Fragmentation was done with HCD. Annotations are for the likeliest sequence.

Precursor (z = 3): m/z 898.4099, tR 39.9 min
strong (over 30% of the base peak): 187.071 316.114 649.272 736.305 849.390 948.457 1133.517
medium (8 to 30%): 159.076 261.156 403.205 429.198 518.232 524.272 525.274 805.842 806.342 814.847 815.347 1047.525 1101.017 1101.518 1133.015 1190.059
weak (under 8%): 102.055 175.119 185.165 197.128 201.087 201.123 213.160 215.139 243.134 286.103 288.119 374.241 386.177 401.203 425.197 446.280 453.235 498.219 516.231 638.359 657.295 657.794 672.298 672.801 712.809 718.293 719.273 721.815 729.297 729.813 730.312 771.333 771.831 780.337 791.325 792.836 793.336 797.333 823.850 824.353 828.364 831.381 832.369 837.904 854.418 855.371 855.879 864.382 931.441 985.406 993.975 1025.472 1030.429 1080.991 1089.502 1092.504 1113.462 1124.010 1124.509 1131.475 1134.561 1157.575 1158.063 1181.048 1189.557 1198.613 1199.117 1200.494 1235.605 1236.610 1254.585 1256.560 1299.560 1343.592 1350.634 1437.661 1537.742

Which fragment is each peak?
y1: 175.119
y3: 403.205
y4: 518.232
y5: 649.272
y6: 736.305
y7: 849.390
y7^2: 425.197
y8: 948.457
y9: 1047.525
y9^2: 524.272
y10: 1134.561
y11: 1235.605
y12: 1350.634
y13: 1437.661
y18^2: 1025.472
y19^2: 1089.502
y20^2: 1133.015
y21^2: 1189.557
b2: 187.071
b3: 316.114
b4: 429.198
b5: 516.231
b7: 791.325
b11: 1256.560
b12: 1343.592
b12^2: 672.298
b13^2: 729.813
b14^2: 780.337
b15^2: 823.850
y3-NH3: 386.177
y6-H2O: 718.293
y6-NH3: 719.273
y7-H2O: 831.381
y7-NH3: 832.369
y19-NH3^2: 1080.991
y20-CH4SO^2: 1101.017
y20-H2O^2: 1124.010
y20-NH3^2: 1124.509
y21-NH3^2: 1181.048
b5-H2O: 498.219
b14-H2O^2: 771.333
b15-H2O^2: 814.847
b16-H2O^2: 864.382
a2: 159.076
a3: 288.119
a4: 401.203
int(VL-CO): 185.165
int(AE): 201.087
int(LS): 201.123
int(VL): 213.160
int(EL-CO): 215.139
int(EL): 243.134
immonium E: 102.055
b12^2 iso1: 672.801
b13^2 iso1: 730.312
b14-H2O^2 iso1: 771.831
b15-H2O^2 iso1: 815.347
b15^2 iso1: 824.353
y20-CH4SO^2 iso1: 1101.518
y20^2 iso1: 1133.517
y21^2 iso1: 1190.059
y11 iso1: 1236.610

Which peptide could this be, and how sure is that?
DAELSQM[Oxidation]QTHVSDTSVVLSMDNNR (99%)

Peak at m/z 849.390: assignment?
m/z 849.390 is y7: the last 7 residues (LSMDNNR), charge 1+.